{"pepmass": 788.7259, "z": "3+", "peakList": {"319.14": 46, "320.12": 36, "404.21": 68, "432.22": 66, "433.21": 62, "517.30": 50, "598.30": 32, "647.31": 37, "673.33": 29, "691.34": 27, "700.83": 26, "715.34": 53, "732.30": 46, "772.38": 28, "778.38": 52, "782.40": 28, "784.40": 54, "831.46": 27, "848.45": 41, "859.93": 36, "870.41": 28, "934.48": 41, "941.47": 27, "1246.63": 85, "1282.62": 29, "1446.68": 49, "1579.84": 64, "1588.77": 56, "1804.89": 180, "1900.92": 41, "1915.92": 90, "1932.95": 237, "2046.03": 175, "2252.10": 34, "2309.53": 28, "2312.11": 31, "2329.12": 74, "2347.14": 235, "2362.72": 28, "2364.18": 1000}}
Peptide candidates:
* NGFIQSLKDDP(+15.99)SQSTNVLGEAK: 30%
Ion assignments:
- y4, 404.21
- y5, 517.30
- y8, 831.46
- y12, 1246.63
- y17, 1804.89
- y18, 1932.95
- y19, 2046.03
- b3, 319.14
- b4, 432.22
- b6, 647.31
- b13, 1446.68
- y18-NH3, 1915.92
- b13-NH3(2+), 715.34
- precursor, 2364.18

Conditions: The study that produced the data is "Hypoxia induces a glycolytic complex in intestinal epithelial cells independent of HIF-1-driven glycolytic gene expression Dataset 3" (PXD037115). The sample was sourced from Homo sapiens. Experimental condition: strain: Caco-2; material: cells. The digestion used trypsin. What were the spectra measured on? Q Exactive. Charge deconvolution was applied to those fragments whose charge was readable.